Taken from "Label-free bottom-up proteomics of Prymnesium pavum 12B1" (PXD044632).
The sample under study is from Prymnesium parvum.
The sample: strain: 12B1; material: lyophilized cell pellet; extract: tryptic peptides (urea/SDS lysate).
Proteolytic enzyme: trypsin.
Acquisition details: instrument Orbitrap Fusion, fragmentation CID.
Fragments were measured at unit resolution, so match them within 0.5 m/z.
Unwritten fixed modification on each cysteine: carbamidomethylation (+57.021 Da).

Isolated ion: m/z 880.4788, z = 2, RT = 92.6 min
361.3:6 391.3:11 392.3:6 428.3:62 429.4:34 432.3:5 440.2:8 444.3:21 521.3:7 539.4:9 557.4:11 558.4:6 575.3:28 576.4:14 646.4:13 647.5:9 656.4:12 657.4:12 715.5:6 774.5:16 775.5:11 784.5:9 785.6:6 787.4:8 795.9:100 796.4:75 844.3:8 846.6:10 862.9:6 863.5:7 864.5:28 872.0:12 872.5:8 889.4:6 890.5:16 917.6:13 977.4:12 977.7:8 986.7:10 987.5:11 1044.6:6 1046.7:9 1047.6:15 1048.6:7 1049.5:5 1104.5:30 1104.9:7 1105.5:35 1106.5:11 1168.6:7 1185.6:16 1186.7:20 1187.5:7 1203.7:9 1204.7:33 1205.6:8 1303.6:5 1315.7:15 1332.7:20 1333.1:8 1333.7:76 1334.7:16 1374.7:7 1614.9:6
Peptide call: VSSLAVVGASDGAAFPLAK
Probability correct: 99%
Elemental formula: C79H130N20O25; Monoisotopic mass: 1758.9516 Da; Precursor error: -4.9 ppm; Backbone bonds with an ion: 10 of 18; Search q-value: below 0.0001; Measured neutral mass: 1758.943 Da
Peak assignments: 428.3 y4+; 440.2 b5-H2O+; 539.4 b6-H2O+; 557.4 b6+ or y5-H2O+; 575.3 y5+; 646.4 y6+; 656.4 b7+; 774.5 y8+; 784.5 b9+; 785.6 b9+ iso1; 787.4 y17++; 872.5 y9-NH3+; 889.4 y9+; 986.7 b11+; 1047.6 y11+; 1048.6 y11+ iso1; 1104.5 y12+; 1168.6 b14-NH3+; 1185.6 b14+; 1186.7 y13-NH3+; 1187.5 y13-NH3+ iso1; 1203.7 y13+; 1332.7 b15+